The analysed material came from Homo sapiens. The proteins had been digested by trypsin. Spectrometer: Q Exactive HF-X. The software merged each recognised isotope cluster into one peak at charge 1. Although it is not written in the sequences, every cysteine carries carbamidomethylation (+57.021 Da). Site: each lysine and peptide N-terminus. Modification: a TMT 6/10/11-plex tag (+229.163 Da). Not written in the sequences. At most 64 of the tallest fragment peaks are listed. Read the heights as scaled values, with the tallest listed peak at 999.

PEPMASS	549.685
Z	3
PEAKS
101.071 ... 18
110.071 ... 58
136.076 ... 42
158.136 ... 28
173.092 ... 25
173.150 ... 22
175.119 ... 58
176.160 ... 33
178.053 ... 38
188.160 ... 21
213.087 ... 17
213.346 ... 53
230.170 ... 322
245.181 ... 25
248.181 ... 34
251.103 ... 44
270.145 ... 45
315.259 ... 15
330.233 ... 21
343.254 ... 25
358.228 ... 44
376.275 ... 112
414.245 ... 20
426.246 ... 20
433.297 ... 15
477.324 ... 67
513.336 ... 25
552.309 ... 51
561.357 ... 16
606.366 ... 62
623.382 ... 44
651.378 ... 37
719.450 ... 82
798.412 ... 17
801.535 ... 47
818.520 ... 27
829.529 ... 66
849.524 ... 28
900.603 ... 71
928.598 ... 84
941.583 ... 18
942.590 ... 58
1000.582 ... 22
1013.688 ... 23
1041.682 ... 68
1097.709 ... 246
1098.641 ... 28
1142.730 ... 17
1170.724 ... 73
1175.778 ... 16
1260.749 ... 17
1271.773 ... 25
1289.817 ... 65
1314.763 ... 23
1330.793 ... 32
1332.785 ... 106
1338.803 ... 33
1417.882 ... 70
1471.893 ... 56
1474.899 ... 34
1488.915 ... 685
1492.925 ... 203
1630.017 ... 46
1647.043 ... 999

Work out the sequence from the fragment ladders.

From precursor m/z 549.685 and charge 3+, the neutral mass comes to 1646.033 Da.

y series read C-terminus first; origin at water plus a proton (19.018):
y1 376.275: +357.257 = K(+229.16)
y2 477.324: +101.049 = T
y3 606.366: +129.042 = E
y4 719.450: +113.084 = L/I
y5 818.520: +99.070 = V
y6 1175.778: +357.258 = K(+229.16)
y7 1289.817: +114.039 = N
From the last y ion to the whole peptide (MH+): 357.22 = Q with the terminal +229.16

From a start of one proton (1.007), the b ions read from the N-terminal end:
b1 358.228: +357.221 = Q with the terminal +229.16
b3 829.529: +471.301 = possibly K(+229.16) + N
b4 928.598: +99.069 = V
b5 1041.682: +113.084 = L/I
b6 1170.724: +129.042 = E
b7 1271.773: +101.049 = T
Subtracting water and the last b ion from MH+: 357.26 = K(+229.16)

The match is QNKVLETK (calculated mass 1646.034 Da). The masses do not tell L from I, so that choice is not read from the ladders.

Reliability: very strong
Assignments: 101.071 Imm-Q, 230.170 intact tag, 330.233 a1, 358.228 b1, 376.275 y1, 477.324 y2, 606.366 y3, 719.450 y4, 801.535 a3, 818.520 y5, 829.529 b3, 900.603 a4, 928.598 b4, 1013.688 a5, 1041.682 b5, 1142.730 a6, 1170.724 b6, 1175.778 y6, 1271.773 b7, 1289.817 y7, 1647.043 parent